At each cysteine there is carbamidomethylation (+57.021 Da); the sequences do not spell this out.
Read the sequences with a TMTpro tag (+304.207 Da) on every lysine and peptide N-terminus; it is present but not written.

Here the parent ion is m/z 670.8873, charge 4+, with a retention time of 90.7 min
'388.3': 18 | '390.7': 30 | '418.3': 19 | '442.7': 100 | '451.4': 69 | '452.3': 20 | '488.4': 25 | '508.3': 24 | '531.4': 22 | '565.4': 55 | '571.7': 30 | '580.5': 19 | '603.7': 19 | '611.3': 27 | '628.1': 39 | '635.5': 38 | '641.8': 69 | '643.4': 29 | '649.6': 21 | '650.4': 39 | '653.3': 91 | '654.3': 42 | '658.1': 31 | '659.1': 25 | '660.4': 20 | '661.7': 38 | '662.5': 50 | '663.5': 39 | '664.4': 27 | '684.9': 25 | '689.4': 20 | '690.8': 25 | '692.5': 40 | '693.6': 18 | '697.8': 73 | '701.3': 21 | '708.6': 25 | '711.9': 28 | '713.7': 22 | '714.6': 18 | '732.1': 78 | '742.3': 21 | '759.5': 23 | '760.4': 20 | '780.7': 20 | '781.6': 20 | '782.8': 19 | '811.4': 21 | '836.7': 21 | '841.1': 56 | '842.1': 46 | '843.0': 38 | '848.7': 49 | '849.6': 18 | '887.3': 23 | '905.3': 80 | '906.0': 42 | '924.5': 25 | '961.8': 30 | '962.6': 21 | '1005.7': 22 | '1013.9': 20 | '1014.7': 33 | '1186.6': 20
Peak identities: {"y1": 451.4, "y2": 580.5, "y5^2": 628.1, "y7^2": 732.1, "y7^3": 488.4, "b3": 660.4, "b12^3": 658.1, "b13^3": 701.3, "b3-NH3": 643.4, "y1 13C": 452.3}
Ranked matches:
* VQQMAEQVHALKEEK - 98%
Mods: only the fixed ones | Monoisotopic mass: 2679.5200 Da | Mass error: +0.1 ppm | Backbone bonds with an ion: 6 of 14 | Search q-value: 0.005 | Neutral mass: 2679.520 Da | Order not shown by the fragments: V1-Q3, M4-V8, H9-A10, L11-K12

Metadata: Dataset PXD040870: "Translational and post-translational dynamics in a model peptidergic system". The analysed material came from Rattus norvegicus. Tissue lysed, trypsin digested, TMTpro 16-plex labelled and pooled; high pH reversed-phase fractionation (20 fractions) or TiO2/FeNTA phosphopeptide enrichment; nano-LC Orbitrap Fusion Lumos, SPS-MS3. Sample conditions: strain: Sprague Dawley; material: supraoptic nucleus (neuronal cell bodies); group: treatments mixed within TMT plex: control and 48 h water deprivation; fraction: 13. Peptides were produced with trypsin as the protease. Fragmentation was carried out by CID, with Orbitrap Fusion Lumos as the instrument. Fragment m/z values are accurate only to about 0.5.